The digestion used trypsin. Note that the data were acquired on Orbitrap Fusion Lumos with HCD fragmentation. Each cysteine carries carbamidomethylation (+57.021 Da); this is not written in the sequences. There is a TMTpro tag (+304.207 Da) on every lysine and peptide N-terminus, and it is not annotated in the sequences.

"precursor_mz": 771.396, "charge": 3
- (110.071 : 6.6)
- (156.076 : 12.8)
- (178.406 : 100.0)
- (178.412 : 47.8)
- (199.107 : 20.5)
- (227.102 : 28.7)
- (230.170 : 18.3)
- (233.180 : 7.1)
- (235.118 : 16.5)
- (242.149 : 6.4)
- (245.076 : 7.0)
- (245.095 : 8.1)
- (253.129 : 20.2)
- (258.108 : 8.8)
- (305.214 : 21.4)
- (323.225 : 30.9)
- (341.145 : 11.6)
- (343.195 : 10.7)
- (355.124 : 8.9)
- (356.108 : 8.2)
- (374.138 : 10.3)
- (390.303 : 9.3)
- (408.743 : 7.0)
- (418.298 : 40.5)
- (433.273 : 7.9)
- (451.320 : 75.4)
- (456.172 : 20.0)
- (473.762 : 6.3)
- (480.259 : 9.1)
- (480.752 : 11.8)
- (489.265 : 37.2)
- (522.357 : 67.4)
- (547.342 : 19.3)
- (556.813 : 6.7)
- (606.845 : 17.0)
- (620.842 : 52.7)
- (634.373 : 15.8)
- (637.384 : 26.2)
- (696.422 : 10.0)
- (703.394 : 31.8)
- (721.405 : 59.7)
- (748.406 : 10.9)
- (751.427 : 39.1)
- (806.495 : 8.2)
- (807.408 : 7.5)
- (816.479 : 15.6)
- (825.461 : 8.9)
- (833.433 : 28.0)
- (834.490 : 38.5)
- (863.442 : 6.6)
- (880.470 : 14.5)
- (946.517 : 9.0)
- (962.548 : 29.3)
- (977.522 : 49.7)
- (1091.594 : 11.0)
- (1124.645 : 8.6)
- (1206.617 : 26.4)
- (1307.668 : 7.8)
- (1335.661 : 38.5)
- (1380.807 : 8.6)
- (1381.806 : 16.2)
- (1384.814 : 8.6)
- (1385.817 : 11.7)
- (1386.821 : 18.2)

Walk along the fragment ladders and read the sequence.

Given a precursor m/z of 771.396 and a charge of 3+, the neutral mass equals 2311.166 Da.

y series | from C-terminus | start H2O + H+ (19.018):
y1 451.320: +432.302 = K(+304.21)
y2 522.357: +71.037 = A
y3 637.384: +115.027 = D
y4 751.427: +114.043 = N
y5 880.470: +129.043 = E
y6 977.522: +97.052 = P
Going from the last y ion to the whole peptide (MH+): 1334.65 = a gap (residues unknown)

b series, read from the N-terminus, beginning at a proton (1.007):
b1 418.298: +417.291 = L/I with the terminal +304.21
b2 547.342: +129.044 = E
b3 634.373: +87.031 = S
b4 721.405: +87.032 = S
b5 834.490: +113.085 = L/I
b6 962.548: +128.058 = Q
b7 1091.594: +129.046 = E
b8 1206.617: +115.023 = D
b9 1335.661: +129.044 = E

Peptide matched to the spectrum: IESSLQEDEPENDAK, computed mass 2311.168 Da. Caveat: nothing in these steps tells L from I.

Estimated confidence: near certain
Annotation:
y1: 451.320
y2: 522.357
b4: 721.405
y6: 977.522
b1: 418.298
y4: 751.427
b9: 1335.661
b5: 834.490
y6^2: 489.265
b4-H2O: 703.394
b6: 962.548
EP internal: 227.102
b8: 1206.617
y3: 637.384
whole tag: 305.214
EP-CO internal: 199.107
PEND internal: 456.172
b2: 547.342
b3: 634.373
b5-H2O: 816.479
y5: 880.470
y6-NH3^2: 480.752
PEN internal: 341.145
b7: 1091.594
a1: 390.303
y6-H2O^2: 480.259
QE internal: 258.108
a5: 806.495
a9: 1307.668
ED internal: 245.076
y5-NH3: 863.442
LQ internal: 242.149
Apparently also in the isolation window: AGEAAELQDAEVESSAK (3+), giving b2 433.273, y4 696.422, y5 825.461, b6 833.433, b7 946.517